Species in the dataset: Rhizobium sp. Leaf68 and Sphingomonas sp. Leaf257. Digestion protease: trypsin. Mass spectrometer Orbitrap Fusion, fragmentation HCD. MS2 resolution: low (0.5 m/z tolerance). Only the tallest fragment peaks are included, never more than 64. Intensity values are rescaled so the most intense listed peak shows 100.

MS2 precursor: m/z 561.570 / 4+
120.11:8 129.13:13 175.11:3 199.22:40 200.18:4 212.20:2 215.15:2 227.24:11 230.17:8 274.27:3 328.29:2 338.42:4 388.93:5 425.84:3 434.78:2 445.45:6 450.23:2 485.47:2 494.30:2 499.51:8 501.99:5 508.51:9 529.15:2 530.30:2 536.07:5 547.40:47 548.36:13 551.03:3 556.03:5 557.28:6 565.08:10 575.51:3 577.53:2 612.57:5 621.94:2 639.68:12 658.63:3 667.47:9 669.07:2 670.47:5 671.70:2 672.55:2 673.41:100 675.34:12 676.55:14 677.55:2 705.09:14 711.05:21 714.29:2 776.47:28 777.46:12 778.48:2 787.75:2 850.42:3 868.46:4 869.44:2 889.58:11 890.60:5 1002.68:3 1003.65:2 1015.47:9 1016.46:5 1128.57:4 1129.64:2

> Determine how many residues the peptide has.
Peptide length = 19 residues.

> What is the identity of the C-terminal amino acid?
Arginine (R).

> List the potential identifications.
  LLTGERPEPTFLITKPFQR	0.99

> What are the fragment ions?
- imm. F, 120.11
- y(1), 175.11
- a(2), 199.22
- b(2), 227.24
- y(4)(2+), 274.27
- b(3), 328.29
- y(5)(2+), 338.42
- y(6)(2+), 388.93
- y(7)(2+), 445.45
- y(3), 450.23
- y(8)(2+), 501.99
- y(4)-NH3, 530.30
- y(4), 547.40
- y(4) iso1, 548.36
- y(9)(2+), 575.51
- y(16)(3+), 639.68
- b(6), 670.47
- y(17)(3+), 673.41
- y(5), 675.34
- y(18)-H2O(3+) or y(18)-NH3(3+), 705.09
- y(18)(3+), 711.05
- y(6), 776.47
- y(6) iso1, 777.46
- y(13)(2+), 787.75
- y(7), 889.58
- y(7) iso1, 890.60
- y(8), 1002.68
- y(8) iso1, 1003.65

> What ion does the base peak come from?
That's y(17)(3+) at m/z 673.41, in other words the last 17 residues (TGERPEPTFLITKPFQR), charge 3+.

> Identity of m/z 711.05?
m/z 711.05 is labelled y(18)(3+), which refers to the last 18 residues (LTGERPEPTFLITKPFQR), charge 3+.